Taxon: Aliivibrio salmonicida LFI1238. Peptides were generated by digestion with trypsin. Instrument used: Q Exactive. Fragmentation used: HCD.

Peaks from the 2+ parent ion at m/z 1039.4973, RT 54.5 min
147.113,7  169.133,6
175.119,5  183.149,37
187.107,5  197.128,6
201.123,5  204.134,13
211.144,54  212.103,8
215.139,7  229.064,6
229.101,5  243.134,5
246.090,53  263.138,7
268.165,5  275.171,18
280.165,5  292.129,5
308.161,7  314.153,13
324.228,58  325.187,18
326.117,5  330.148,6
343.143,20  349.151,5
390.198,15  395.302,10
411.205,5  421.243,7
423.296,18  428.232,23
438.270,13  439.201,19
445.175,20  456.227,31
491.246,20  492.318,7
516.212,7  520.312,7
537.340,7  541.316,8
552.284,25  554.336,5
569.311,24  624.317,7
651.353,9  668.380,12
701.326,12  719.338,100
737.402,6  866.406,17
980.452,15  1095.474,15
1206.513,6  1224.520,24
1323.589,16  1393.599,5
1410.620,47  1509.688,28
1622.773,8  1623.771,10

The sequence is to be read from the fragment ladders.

From precursor m/z 1039.4973 and charge 2+, the neutral mass comes to 2076.980 Da.

From the C-terminus, the y series, with water plus one proton (19.018) as its origin:
y1 147.113: +128.095 = K
y2 204.134: +57.021 = G
y3 275.171: +71.037 = A
y4 390.198: +115.027 = D
y5 491.246: +101.048 = T
y7 719.338: +228.092 = a gap that may be D + L/I, or E + V, or M + P, or N + N (this step gives no order)
y8 866.406: +147.068 = F
y9 980.452: +114.046 = N
y10 1095.474: +115.022 = D
y11 1224.520: +129.046 = E
y12 1323.589: +99.069 = V
y13 1410.620: +87.031 = S
y14 1509.688: +99.068 = V
y15 1622.773: +113.085 = L/I
How far from the last y ion to MH+? 455.21 = an open gap

b-ion series, N-terminus onward, starting at 1.007 (a proton):
b2 246.090: +245.083 = a gap that may be M + N (this step gives no order)
b3 343.143: +97.053 = P
b4 456.227: +113.084 = L/I
b5 569.311: +113.084 = L/I
b6 668.380: +99.069 = V

These singly charged ions give only part of the sequence: {245.083}PLLVSVEDNF{228.092}TDAGK. I and L are not distinguished.

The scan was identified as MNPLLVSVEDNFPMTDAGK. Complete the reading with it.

The gap of 245.083 is MN, calculated 245.083.
The gap of 228.092 is PM, calculated 228.093.
Its calculated mass is 2076.986 Da, and the precursor gives 2076.980.

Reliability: very strong, 99%
Peaks accounted for: {"y1": 147.11, "PL-CO internal": 183.15, "y2-NH3": 187.11, "y2": 204.13, "PL internal": 211.14, "NP internal": 212.10, "b2-NH3": 229.06, "PM internal": 229.10, "b2": 246.09, "y3": 275.17, "PLL internal": 324.23, "NPL internal": 325.19, "b3-NH3": 326.12, "PMT internal": 330.15, "b3": 343.14, "y4": 390.20, "PLLV internal": 423.30, "a4": 428.23, "NPLL internal": 438.27, "b4-NH3": 439.20, "PMTD internal": 445.18, "b4": 456.23, "y5": 491.25, "PMTDA internal": 516.21, "a5": 541.32, "b5-NH3": 552.28, "b5": 569.31, "b6-NH3": 651.35, "b6": 668.38, "y7-H2O": 701.33, "y7": 719.34, "b7-H2O": 737.40, "y8": 866.41, "y9": 980.45, "y10": 1095.47, "y11-H2O": 1206.51, "y11": 1224.52, "y12": 1323.59, "y13-NH3": 1393.60, "y13": 1410.62, "y14": 1509.69, "y15": 1622.77, "y15 iso1": 1623.77}